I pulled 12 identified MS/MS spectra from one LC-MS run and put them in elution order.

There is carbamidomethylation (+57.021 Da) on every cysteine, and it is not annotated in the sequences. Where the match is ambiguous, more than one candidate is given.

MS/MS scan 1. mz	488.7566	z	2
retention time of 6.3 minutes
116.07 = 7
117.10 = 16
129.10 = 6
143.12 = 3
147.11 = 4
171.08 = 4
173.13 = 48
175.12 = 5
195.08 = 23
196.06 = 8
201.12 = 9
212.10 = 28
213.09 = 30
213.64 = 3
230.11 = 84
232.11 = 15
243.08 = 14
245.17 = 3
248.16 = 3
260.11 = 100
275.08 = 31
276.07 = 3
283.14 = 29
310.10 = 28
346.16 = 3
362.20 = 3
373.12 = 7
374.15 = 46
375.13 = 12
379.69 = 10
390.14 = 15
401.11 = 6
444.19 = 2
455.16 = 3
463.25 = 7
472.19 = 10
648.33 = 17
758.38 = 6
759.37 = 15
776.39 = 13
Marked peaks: 147.11 -> y1, 248.16 -> y2, 362.20 -> y3, 463.25 -> y4, 648.33 -> y6, 776.39 -> y7, 201.12 -> b2, 129.10 -> y1-H2O, 758.38 -> y7-H2O, 759.37 -> y7-NH3, 379.69 -> y7-H2O²⁺, 173.13 -> a2
Best candidate: SIQGQTNTK (secure)
Mass error: +0.1 ppm
Intensity explained: 21%
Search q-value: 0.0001

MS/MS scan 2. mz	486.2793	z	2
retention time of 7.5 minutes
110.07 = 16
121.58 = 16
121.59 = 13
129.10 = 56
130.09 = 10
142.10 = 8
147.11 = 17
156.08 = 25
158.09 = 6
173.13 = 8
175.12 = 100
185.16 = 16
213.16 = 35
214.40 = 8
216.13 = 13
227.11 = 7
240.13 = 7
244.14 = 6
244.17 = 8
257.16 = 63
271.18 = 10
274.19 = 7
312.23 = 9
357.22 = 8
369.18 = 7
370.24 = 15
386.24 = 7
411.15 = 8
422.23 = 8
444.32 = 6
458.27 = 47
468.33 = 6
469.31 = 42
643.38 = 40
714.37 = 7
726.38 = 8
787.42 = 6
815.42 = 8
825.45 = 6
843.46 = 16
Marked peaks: 147.11 -> y1, 843.46 -> y8, 422.23 -> y8²⁺, 726.38 -> b7, 825.45 -> b8, 129.10 -> y1-H2O, 130.09 -> y1-NH3
Best candidate: KPQVSDAVK (probable)
Mass error: -0.7 ppm
Intensity explained: 17%
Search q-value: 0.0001

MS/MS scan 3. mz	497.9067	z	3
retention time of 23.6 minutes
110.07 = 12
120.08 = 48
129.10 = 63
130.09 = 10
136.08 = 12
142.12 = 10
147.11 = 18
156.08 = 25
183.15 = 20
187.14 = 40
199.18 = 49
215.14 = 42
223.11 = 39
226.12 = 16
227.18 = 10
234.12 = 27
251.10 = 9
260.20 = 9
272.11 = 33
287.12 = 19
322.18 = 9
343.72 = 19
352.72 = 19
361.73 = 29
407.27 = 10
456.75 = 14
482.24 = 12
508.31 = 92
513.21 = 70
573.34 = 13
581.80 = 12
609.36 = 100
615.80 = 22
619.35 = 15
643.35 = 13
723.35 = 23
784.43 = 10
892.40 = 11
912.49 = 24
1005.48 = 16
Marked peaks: 147.11 -> y1, 892.40 -> y7, 1005.48 -> y8, 615.80 -> y10²⁺, 129.10 -> y1-H2O, 130.09 -> y1-NH3, 234.12 -> a2, 120.08 -> immonium F
Best candidate: NFPQLSEDEREK (probable)
Mass error: -1.2 ppm
Intensity explained: 21%
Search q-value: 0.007

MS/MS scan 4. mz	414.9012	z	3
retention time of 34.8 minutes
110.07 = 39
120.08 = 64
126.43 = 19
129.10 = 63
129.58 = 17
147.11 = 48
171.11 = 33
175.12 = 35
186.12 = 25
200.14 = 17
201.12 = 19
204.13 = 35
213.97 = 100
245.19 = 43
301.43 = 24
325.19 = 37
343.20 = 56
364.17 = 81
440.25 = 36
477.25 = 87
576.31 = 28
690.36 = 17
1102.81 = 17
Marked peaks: 147.11 -> y1, 204.13 -> y2, 364.17 -> y3, 477.25 -> y4, 576.31 -> y5, 690.36 -> y6, 343.20 -> b3, 440.25 -> b4, 129.10 -> y1-H2O, 186.12 -> y2-H2O, 325.19 -> b3-H2O
Best candidate: DKVPLNVLCGK (secure)
Mass error: +1.3 ppm
Intensity explained: 55%
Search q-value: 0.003

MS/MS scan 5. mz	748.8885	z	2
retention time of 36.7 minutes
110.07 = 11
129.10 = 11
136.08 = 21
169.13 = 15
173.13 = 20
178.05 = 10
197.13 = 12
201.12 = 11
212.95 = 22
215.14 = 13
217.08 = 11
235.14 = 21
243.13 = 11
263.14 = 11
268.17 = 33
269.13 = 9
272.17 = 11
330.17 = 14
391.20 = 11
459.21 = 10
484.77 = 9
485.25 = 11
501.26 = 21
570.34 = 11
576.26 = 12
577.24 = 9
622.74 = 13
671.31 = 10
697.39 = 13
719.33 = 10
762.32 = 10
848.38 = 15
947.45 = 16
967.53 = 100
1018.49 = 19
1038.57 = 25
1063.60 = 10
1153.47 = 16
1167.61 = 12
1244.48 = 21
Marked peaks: 272.17 -> y2, 570.34 -> y5, 967.53 -> y9, 1038.57 -> y10, 1167.61 -> y11, 217.08 -> b2, 330.17 -> b3, 459.21 -> b4
Best candidate: TDLEAPNSVALNPR (probable)
Mass error: -0.4 ppm
Intensity explained: 30%
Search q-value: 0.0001

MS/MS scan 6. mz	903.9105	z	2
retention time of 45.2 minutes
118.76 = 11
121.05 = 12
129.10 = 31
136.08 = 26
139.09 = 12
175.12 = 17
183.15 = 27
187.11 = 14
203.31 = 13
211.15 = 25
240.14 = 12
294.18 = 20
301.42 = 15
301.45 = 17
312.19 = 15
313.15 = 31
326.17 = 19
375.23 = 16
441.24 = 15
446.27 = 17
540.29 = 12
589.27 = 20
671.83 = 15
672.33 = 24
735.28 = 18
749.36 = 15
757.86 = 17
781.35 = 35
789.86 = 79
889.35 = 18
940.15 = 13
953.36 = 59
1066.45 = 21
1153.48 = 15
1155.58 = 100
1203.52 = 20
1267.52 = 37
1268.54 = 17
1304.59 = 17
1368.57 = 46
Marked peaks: 175.12 -> y1, 735.28 -> y7, 953.36 -> y9, 1066.45 -> y10, 1153.48 -> y11, 1267.52 -> y12, 1368.57 -> y13, 789.86 -> y15²⁺, 326.17 -> b3, 540.29 -> b5, 1203.52 -> y12-CH4SO, 757.86 -> y15-CH4SO²⁺, 781.35 -> y15-NH3²⁺
Best candidate: LDPLTNSLAM(ox)SGGEDDR (secure)
Mass error: -2.1 ppm
Intensity explained: 41%
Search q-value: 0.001

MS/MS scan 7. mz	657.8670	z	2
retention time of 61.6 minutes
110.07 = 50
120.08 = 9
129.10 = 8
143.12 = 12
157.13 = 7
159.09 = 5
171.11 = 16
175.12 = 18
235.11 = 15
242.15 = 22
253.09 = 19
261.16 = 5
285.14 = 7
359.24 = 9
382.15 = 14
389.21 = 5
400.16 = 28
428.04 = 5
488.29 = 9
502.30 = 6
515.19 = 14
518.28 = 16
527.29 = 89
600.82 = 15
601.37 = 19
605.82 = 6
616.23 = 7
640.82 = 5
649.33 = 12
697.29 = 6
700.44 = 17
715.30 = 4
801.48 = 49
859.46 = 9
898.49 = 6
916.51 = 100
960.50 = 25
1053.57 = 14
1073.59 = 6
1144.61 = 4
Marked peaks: 261.16 -> y2, 389.21 -> y3, 502.30 -> y4, 859.46 -> y7, 960.50 -> y8, 1073.59 -> y9, 171.11 -> b2, 242.15 -> b3, 129.10 -> y1-H2O, 143.12 -> a2
Best candidate: GLAITDEILQNK (secure)
Mass error: +0.3 ppm
Intensity explained: 16%
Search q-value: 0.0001
Probable second peptide in the scan: DFHDTVLELAR, 2+, precursor 658.33. Ions: 175.12 -> y1, 359.24 -> y3, 400.16 -> b3, 488.29 -> y4, 515.19 -> b4, 601.37 -> y5, 616.23 -> b5, 700.44 -> y6, 715.30 -> b6, 801.48 -> y7, 916.51 -> y8, 1053.57 -> y9

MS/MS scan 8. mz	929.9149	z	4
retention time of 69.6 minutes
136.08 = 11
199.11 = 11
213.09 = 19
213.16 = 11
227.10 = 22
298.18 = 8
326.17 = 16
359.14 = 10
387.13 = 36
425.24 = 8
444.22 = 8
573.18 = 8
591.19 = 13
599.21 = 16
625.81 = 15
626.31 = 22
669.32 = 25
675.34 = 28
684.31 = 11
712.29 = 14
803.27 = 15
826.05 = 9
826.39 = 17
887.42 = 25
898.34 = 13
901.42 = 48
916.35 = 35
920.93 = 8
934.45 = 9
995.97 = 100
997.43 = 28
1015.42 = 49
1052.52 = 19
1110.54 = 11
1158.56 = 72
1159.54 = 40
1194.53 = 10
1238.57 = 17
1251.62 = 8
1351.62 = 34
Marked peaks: 675.34 -> y7, 887.42 -> y9, 444.22 -> y9²⁺, 1194.53 -> y11, 995.97 -> y18²⁺, 1052.52 -> y19²⁺, 1158.56 -> y21²⁺, 1238.57 -> y22²⁺, 826.05 -> y22³⁺, 1351.62 -> y24²⁺, 901.42 -> y24³⁺, 934.45 -> y25³⁺, 591.19 -> b6, 803.27 -> b8, 916.35 -> b9, 1015.42 -> b10, 573.18 -> b6-H2O, 898.34 -> b9-H2O, 997.43 -> b10-H2O, 199.11 -> int(PE-CO), 213.09 -> int(DP), 213.16 -> int(IV), 227.10 -> int(PE), 326.17 -> int(PDI), 387.13 -> int(PEC), 425.24 -> int(PDIV), 826.39 -> y22³⁺ iso1
Best candidate: EDSGSDPDIVPECPDIPLTDRVDCFPDGGASQQK (probable)
Mass error: +1.4 ppm
Intensity explained: 77%
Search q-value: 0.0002

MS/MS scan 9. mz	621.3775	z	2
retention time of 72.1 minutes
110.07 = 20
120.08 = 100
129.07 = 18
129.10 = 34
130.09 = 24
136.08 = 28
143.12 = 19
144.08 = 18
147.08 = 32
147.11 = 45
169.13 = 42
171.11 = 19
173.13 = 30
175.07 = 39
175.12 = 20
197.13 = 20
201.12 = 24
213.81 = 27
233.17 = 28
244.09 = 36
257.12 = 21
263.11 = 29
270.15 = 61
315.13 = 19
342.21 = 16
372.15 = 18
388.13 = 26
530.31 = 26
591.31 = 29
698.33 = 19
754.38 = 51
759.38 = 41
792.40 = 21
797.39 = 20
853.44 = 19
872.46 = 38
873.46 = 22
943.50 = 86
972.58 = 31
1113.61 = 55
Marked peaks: 147.11 -> y1, 972.58 -> y9, 171.11 -> b2, 129.10 -> y1-H2O, 130.09 -> y1-NH3, 143.12 -> a2
Best candidate: LGVDLGNLLLSK (probable)
Mass error: +1.1 ppm
Intensity explained: 13%
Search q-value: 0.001

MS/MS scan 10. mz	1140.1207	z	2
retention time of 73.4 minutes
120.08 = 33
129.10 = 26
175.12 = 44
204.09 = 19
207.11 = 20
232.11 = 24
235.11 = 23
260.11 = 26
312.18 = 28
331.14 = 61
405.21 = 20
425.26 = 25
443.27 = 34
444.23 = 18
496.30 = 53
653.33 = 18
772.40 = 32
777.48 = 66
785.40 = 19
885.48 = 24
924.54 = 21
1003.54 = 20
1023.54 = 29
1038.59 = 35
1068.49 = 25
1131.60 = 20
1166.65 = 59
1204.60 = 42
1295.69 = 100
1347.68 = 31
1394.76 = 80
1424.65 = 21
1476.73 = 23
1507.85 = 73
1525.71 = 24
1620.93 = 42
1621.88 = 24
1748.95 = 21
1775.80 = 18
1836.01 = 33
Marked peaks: 175.12 -> y1, 312.18 -> y2, 425.26 -> y3, 496.30 -> y4, 777.48 -> y7, 924.54 -> y8, 1038.59 -> y9, 1166.65 -> y10, 1295.69 -> y11, 1394.76 -> y12, 1507.85 -> y13, 1620.93 -> y14, 1836.01 -> y16, 260.11 -> b2, 331.14 -> b3, 444.23 -> b4, 772.40 -> b7, 885.48 -> b8, 232.11 -> a2, 1131.60 -> parent-NH3²⁺, 120.08 -> immonium F
Best candidate: CVALSQLLVEQNFPAIAIHR (secure)
Mass error: +0.5 ppm
Intensity explained: 66%
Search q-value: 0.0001

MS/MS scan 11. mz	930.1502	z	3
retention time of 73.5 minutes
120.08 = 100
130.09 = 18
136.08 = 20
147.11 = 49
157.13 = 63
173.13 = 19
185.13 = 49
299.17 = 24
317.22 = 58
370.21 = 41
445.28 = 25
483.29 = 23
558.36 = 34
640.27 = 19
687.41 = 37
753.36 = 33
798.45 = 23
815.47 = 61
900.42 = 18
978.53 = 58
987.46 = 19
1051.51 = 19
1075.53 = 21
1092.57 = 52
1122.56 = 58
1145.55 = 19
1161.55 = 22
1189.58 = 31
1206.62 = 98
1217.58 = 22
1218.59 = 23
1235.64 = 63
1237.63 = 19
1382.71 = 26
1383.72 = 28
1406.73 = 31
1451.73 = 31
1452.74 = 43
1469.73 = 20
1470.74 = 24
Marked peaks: 147.11 -> y1, 317.22 -> y3, 445.28 -> y4, 558.36 -> y5, 687.41 -> y6, 815.47 -> y7, 978.53 -> y8, 1092.57 -> y9, 1206.62 -> y10, 1406.73 -> y12, 185.13 -> b2, 370.21 -> b4, 483.29 -> b5, 1122.56 -> b10, 1235.64 -> b11, 1382.71 -> b12, 1469.73 -> b13, 1051.51 -> b18²⁺, 130.09 -> y1-NH3, 798.45 -> y7-NH3, 1075.53 -> y9-NH3, 1189.58 -> y10-NH3, 1451.73 -> b13-H2O, 1452.74 -> b13-NH3, 157.13 -> a2, 299.17 -> int(IAN), 753.36 -> int(PHEEFL), 120.08 -> immonium F, 136.08 -> immonium Y, 1383.72 -> b12 iso1, 1470.74 -> b13 iso1
Best candidate: AIANIPHEEFLFSINNYQELQGLK (secure)
Mass error: +2.0 ppm
Intensity explained: 87%
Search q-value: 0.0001

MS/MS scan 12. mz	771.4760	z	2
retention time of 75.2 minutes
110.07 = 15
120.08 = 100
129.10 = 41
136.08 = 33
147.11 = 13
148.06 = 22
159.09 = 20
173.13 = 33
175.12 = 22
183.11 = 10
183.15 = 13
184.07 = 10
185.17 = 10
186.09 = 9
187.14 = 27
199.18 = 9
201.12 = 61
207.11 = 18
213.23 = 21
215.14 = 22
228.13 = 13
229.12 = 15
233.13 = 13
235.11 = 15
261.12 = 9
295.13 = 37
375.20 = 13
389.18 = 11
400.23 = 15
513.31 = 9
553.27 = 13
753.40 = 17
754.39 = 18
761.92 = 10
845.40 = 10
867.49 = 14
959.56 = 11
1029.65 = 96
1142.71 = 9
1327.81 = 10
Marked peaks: 175.12 -> y1, 1029.65 -> y9, 1327.81 -> y12, 215.14 -> b2, 400.23 -> b4, 513.31 -> b5, 187.14 -> a2, 120.08 -> immonium F
Best candidate: TIANLPIIGTFLIR (probable)
Mass error: +2.2 ppm
Intensity explained: 35%
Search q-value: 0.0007

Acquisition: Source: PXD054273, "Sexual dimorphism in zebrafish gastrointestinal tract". The analysed material came from Danio rerio. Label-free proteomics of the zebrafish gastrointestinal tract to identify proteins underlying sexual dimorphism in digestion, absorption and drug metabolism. The sample: material: gastrointestinal tract. Enzyme: trypsin. Instrument: Q Exactive HF; fragmentation: HCD.